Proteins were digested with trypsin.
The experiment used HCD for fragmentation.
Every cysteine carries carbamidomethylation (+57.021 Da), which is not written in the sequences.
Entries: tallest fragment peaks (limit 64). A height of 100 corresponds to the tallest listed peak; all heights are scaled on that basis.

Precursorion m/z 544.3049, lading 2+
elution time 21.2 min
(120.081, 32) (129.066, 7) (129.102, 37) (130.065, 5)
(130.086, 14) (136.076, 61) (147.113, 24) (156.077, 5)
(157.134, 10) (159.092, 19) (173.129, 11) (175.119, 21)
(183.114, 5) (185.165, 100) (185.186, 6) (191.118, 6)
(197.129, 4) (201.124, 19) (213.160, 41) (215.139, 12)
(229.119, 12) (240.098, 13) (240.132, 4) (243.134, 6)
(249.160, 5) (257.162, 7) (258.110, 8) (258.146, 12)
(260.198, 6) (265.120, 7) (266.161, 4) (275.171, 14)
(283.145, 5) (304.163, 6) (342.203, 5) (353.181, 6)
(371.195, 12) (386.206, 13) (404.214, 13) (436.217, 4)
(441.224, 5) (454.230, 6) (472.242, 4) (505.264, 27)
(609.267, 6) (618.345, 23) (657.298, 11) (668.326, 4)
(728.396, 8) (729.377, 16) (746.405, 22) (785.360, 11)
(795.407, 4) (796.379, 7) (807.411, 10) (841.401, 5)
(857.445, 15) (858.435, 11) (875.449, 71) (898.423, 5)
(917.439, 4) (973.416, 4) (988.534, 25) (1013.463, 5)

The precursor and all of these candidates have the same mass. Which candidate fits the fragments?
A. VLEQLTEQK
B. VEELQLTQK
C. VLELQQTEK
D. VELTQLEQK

It's A: VLEQLTEQK.

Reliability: confident
Labelled peaks: 129.102 = y1-H2O; 130.086 = y1-NH3; 147.113 = y1; 185.165 = a2; 197.129 = internal-LT-H2O; 213.160 = b2; 215.139 = internal-LT; 240.098 = internal-EQ-H2O; 243.134 = internal-LE; 257.162 = y2-H2O; 258.110 = internal-EQ; 258.146 = y2-NH3; 275.171 = y2; 342.203 = b3; 353.181 = internal-LEQ-H2O; 371.195 = internal-LEQ; 386.206 = y3-H2O; 404.214 = y3; 472.242 = internal-EQLT; 505.264 = y4; 618.345 = y5; 728.396 = y6-H2O; 729.377 = y6-NH3; 746.405 = y6; 857.445 = y7-H2O; 875.449 = y7; 988.534 = y8